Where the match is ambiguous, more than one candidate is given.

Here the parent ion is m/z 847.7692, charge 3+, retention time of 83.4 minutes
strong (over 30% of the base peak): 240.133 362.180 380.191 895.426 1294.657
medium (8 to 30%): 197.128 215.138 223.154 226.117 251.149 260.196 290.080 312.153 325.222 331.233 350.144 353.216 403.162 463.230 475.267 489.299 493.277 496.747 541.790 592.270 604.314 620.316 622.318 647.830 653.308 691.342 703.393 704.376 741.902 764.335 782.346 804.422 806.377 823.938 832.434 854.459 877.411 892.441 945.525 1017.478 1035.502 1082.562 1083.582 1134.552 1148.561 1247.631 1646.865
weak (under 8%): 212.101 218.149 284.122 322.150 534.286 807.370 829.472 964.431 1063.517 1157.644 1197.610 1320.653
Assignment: ELHIEC(cam)LPAALPDHIEVDASALK [0.99]
Chemical formula: C112H181N29O36S
Calculated monoisotopic mass: 2540.2945 Da
Precursor mass error: -3.4 ppm
Measured neutral mass: 2540.286 Da
Order taken from the database: E1-H3, V17-D18, A19-S20, L22-K23
Matched peaks: {"y2": 260.20, "y3": 331.23, "y5": 489.30, "y7": 703.39, "y8": 832.43, "y9": 945.53, "y10^2": 541.79, "y11": 1197.61, "y12": 1294.66, "y12^2": 647.83, "y13^2": 704.38, "y16": 1646.87, "y16^2": 823.94, "b3": 380.19, "b4": 493.28, "b5": 622.32, "b6": 782.35, "b7": 895.43, "b8^2": 496.75, "b9": 1063.52, "b10": 1134.55, "b11": 1247.63, "b3-H2O": 362.18, "b4-H2O": 475.27, "b5-H2O": 604.31, "b6-H2O": 764.34, "b7-H2O": 877.41, "a2": 215.14, "internal LH-CO": 223.15, "internal PAA": 240.13, "internal LH": 251.15, "internal EC(cam)": 290.08, "internal PDH": 350.14, "internal LPAA": 353.22, "internal IEC(cam)": 403.16, "internal LPDH": 463.23, "internal PDHIE": 592.27, "internal PDHIEV": 691.34}

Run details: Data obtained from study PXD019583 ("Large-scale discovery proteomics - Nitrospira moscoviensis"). The sample analysed here came from Nitrospira moscoviensis. Sample details: run type: fraction series; strain: M-1; genome: NZ_CP011801.1; material: cells; medium: NOB mineral salts medium with nitrite; setting: membrane bioreactor, steady state; extract: soluble protein fraction, high pH reversed-phase fractionated; fraction: high pH fraction 6. The protein sample was treated with trypsin for digestion. Spectra were acquired on Q Exactive.